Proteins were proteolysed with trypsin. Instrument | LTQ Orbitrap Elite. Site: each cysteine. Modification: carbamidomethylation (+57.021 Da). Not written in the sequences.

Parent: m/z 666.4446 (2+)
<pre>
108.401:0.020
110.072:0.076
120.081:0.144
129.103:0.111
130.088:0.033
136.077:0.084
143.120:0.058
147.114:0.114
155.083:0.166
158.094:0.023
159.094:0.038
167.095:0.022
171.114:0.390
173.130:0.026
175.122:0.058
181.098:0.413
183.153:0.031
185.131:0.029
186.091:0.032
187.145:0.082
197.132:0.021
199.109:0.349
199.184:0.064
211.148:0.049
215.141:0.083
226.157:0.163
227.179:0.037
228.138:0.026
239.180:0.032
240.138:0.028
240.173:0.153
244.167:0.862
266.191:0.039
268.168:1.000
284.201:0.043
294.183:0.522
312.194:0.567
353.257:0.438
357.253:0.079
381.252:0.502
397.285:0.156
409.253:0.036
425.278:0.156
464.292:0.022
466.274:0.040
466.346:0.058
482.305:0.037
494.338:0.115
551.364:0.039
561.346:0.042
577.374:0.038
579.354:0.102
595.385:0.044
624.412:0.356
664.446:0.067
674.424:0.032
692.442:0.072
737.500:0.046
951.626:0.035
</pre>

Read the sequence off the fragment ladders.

Neutral mass 1330.875 Da (precursor m/z 666.4446, 2+).

Start at 19.018 (water plus a proton) and follow the y series from the C-terminus:
y1 147.114: +128.096 = K
y2 244.167: +97.053 = P
y3 357.253: +113.086 = L/I
y ion 624.412: +267.159 = an unread stretch
y ion 737.500: +113.088 = L/I
y ion 951.626: +214.126 = maybe L/I + T; order not shown
Step from the final y ion to the whole peptide (MH+): 380.26 = an unread stretch

We read the b series from the N-terminus, starting from a proton (1.007):
b2 171.114: +170.107 = maybe A + V, or G + L/I; order not shown
b3 284.201: +113.087 = L/I
b4 381.252: +97.051 = P
b5 482.305: +101.053 = T
b6 595.385: +113.080 = L/I

So far the sequence reads <170.107>LPTLL<267.159>LPK, with masses in place of the unread parts. L stands for leucine or isoleucine, which have the same mass.

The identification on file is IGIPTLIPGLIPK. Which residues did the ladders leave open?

IG accounts for the 170.107 gap (calc. 170.106).
PGL accounts for the 267.159 gap (calc. 267.158).
Peptide mass: 1330.859 Da (calculated).

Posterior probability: 99%
Assigned peaks: y1-H2O 129.103; y1-NH3 130.088; a2 143.120; y1 147.114; b2 171.114; y2-H2O 226.157; y2 244.167; b3-H2O 266.191; internal GIP 268.168; b3 284.201; internal IPT-H2O 294.183; internal IPT 312.194; a4 353.257; y3 357.253; b4 381.252; internal IPTL 425.278; b5-H2O 464.292; b5 482.305; b6-H2O 577.374; internal PTLIPG 579.354; b6 595.385; y6 624.412; y7 737.500; y9 951.626